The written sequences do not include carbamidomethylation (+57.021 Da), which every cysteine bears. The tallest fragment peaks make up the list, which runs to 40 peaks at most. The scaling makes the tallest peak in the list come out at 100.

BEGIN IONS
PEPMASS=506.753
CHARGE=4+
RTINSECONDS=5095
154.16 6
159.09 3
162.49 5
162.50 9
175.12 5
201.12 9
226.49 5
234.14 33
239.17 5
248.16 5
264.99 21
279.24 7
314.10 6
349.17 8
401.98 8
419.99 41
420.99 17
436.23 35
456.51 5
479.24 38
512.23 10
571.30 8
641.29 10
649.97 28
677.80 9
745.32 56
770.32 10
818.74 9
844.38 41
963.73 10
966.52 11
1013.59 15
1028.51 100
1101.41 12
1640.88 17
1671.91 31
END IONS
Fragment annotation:
234.14	y2
349.17	y3
479.24	b8(2+)
512.23	y4
571.30	b10(2+)
641.29	y5
745.32	b6
770.32	y6
844.38	b7
1028.51	b9
Candidates:
* HFGHHEVLALLEEYN(+0.98)SK: confident
PTMs: deamidation on N15
Chemical formula: C92H134N24O28
Calculated monoisotopic mass: 2022.9799 Da
Matched intensity: 48%
Cleavages seen: 10 of 16
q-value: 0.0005
Observed mass: 2022.983 Da

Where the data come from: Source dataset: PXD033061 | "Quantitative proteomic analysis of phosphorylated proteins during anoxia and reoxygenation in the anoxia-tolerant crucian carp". Species of origin: Carassius carassius. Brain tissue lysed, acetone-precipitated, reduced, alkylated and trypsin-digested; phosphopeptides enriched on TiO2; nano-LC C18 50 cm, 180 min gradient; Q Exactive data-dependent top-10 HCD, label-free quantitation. Experimental condition: material: brain; extract: phosphopeptides (TiO2 enrichment). Digested with trypsin. The instrument used was Q Exactive.